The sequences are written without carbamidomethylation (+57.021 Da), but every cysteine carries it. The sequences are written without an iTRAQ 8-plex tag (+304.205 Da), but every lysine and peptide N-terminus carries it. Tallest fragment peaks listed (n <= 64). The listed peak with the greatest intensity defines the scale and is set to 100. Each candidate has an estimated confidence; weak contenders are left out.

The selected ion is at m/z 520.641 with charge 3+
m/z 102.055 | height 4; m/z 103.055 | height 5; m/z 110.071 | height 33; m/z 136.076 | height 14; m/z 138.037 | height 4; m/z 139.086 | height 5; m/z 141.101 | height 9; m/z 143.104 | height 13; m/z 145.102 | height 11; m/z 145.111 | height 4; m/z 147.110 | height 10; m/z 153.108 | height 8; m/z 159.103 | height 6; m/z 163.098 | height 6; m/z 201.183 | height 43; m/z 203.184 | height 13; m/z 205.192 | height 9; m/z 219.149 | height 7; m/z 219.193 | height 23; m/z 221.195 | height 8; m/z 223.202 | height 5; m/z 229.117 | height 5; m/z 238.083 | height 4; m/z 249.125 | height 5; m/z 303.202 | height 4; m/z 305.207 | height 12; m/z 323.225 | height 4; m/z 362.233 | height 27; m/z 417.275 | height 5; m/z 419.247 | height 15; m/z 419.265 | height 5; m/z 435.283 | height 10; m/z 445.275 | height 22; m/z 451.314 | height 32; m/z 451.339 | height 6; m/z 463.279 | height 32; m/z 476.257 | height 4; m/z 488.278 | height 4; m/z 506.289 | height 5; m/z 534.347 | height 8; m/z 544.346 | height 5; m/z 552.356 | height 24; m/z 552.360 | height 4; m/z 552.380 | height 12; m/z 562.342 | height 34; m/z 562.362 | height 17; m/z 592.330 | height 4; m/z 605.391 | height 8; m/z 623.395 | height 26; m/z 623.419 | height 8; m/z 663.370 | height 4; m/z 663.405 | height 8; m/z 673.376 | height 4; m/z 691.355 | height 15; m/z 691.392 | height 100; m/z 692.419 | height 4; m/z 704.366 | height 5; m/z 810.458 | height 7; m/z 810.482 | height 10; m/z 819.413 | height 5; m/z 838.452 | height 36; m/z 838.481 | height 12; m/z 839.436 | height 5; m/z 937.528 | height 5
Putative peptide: GTVEFVATK
ID confidence: 99%
Matched intensity: 47% | Bond coverage: 8 of 8 | Neutral mass: 1558.901 Da | Residues the ladder does not order: none
Explained peaks:
691.392: b(4)
838.452: b(5)
562.342: b(3)
463.279: b(2)
451.314: y(1)
362.233: b(1)
623.395: y(3)
445.275: b(2)-H2O
305.207: whole tag
435.283: y(5)^2
534.347: a(3)
605.391: y(3)-H2O
810.458: a(5)
544.346: b(3)-H2O
229.117: int VE
937.528: b(6)
303.202: y(3)-H2O^2
673.376: b(4)-H2O
102.055: immonium E
552.360: y(2)

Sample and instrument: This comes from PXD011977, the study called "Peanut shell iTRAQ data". Sample: Arachis hypogaea. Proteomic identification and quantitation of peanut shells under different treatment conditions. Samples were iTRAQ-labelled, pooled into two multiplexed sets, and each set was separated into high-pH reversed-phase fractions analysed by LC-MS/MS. Sample details: run type: fraction series; material: shell; extract: high-pH reversed-phase peptide fraction; itraq channels: mixed treatment conditions. Proteolysis: trypsin. Instrument used: TripleTOF 5600.